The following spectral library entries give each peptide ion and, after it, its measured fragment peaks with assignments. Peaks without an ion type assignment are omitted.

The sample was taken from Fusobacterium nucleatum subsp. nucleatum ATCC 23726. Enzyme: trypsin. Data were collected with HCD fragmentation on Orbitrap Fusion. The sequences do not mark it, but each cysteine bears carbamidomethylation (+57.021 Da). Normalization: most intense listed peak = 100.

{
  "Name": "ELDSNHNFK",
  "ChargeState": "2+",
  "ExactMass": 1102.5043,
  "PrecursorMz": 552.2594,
  "masses": [110.0713, 120.0807, 129.1023, 130.0863, 147.1129, 175.0714, 203.0666, 215.1393, 225.1236, 252.1095, 294.1819, 340.1505, 365.1703, 373.6831, 391.1979, 408.2251, 431.1963, 453.1848, 454.1690, 543.2548, 545.2840, 659.3271, 729.3340, 746.3597, 792.3285, 844.3616, 861.3863],
  "heights": [21, 15, 43, 22, 33, 8, 7, 100, 26, 21, 14, 12, 9, 11, 9, 25, 11, 11, 12, 13, 21, 13, 9, 21, 14, 19, 46],
  "ann": ["immonium H", "immonium F", "y(1)-H2O+", "y(1)-NH3+", "y(1)+", "int(DS-CO)", "int(DS)", "a(2)+", "b(2)-H2O+", "int(NH)", "y(2)+", "b(3)-H2O+", "y(6)-NH3++", "y(6)++", "y(3)-NH3+", "y(3)+", "y(7)++", "int(SNHN)", "int(DSNH)", "parent-H2O++", "y(4)+", "y(5)+", "y(6)-NH3+", "y(6)+", "b(7)-H2O+", "y(7)-NH3+", "y(7)+"]
}
Chance of being right: 99%

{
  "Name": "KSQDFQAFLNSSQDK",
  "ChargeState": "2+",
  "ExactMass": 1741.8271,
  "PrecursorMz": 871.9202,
  "masses": [147.1129, 216.0982, 228.1346, 244.0933, 262.1401, 331.1255, 372.1890, 373.1734, 459.2209, 477.2314, 564.2638, 678.3071, 791.3918, 805.3862, 938.4606, 952.4545, 1009.4974, 1120.5286, 1284.6245, 1399.6517],
  "heights": [50, 33, 55, 29, 64, 57, 29, 38, 57, 64, 90, 96, 89, 35, 81, 44, 100, 36, 39, 26],
  "ann": ["y(1)+", "int(SQ)", "int(LN)", "int(QD)", "y(2)+", "int(SQD)", "y(3)-H2O+", "y(3)-NH3+", "b(4)+", "y(4)+", "y(5)+", "y(6)+", "y(7)+", "b(7)+", "y(8)+", "b(8)+", "y(9)+", "y(10)-NH3+", "y(11)+", "y(12)+"]
}
Chance of being right: 99%

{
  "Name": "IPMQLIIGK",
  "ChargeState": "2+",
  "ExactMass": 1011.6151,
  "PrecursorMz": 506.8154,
  "masses": [101.0710, 104.0530, 129.1024, 130.0864, 147.1130, 183.1495, 186.1240, 201.1060, 204.1346, 211.1444, 214.1554, 227.1758, 229.1009, 242.1504, 260.1068, 317.2189, 355.2347, 357.1599, 373.1911, 430.3032, 442.2495, 450.2738, 470.2441, 486.2753, 543.3874, 555.3336, 583.3284, 654.4202, 668.4180, 671.4464, 696.4125, 802.4866, 899.5396],
  "heights": [6, 8, 30, 16, 24, 20, 19, 65, 86, 14, 6, 9, 32, 17, 28, 66, 26, 84, 46, 33, 14, 77, 100, 26, 30, 21, 56, 26, 6, 54, 15, 69, 26],
  "ann": ["immonium Q", "immonium M", "y(1)-H2O+", "y(1)-NH3+", "y(1)+", "a(2)+", "y(2)-H2O+", "int(PM-CO)", "y(2)+", "b(2)+", "int(QL-CO)", "int(LI)", "int(PM)", "int(QL)", "int(MQ)", "y(3)+", "int(QLI)", "int(PMQ)", "int(MQL)", "y(4)+", "a(4)+", "y(8)++", "b(4)+", "int(MQLI)", "y(5)+", "a(5)+", "b(5)+", "y(6)-NH3+", "a(6)+", "y(6)+", "b(6)+", "y(7)+", "y(8)+"]
}
Chance of being right: 99%